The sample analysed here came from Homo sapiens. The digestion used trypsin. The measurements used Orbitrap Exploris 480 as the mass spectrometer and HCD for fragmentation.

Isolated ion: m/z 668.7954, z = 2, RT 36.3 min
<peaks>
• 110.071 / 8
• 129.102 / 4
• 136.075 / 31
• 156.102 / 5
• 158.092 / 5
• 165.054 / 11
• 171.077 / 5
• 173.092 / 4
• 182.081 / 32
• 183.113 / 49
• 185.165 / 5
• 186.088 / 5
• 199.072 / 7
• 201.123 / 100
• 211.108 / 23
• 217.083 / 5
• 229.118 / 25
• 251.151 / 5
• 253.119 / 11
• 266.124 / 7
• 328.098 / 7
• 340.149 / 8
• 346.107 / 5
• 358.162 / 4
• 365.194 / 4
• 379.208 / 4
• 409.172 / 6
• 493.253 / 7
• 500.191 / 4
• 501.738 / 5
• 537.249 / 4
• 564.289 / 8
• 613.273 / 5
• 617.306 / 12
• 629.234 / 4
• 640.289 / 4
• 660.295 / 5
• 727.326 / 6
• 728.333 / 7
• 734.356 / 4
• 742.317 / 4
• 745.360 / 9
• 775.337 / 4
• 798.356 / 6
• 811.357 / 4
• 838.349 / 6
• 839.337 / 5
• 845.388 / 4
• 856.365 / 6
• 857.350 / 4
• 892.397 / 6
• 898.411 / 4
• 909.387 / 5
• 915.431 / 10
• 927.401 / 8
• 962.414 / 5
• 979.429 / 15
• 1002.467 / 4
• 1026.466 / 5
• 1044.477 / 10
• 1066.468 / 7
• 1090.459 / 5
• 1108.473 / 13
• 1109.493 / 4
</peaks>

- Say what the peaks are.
  110.071 imm(H), 136.075 imm(Y), 158.092 NA-CO internal, 182.081 y1+, 186.088 NA internal, 199.072 ES-H2O internal, 201.123 a2+, 211.108 b2-H2O+, 217.083 ES internal, 229.118 b2+, 251.151 HL internal, 253.119 y2+, 266.124 GAH internal, 340.149 b3-H2O+, 358.162 b3+, 365.194 HLN internal, 379.208 GAHL internal, 617.306 y5+, 728.333 y7-NH3+, 745.360 y7+, 839.337 b8-H2O+, 857.350 b8+, 892.397 y8+, 915.431 y9-CH4SO+, 962.414 y9-NH3+, 979.429 y9+, 1044.477 y10-CH4SO+, 1066.468 b10-H2O+, 1090.459 y10-H2O+, 1108.473 y10+

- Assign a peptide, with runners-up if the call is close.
  1. EVESM[+15.9949]GAHLNAY | confident, 99%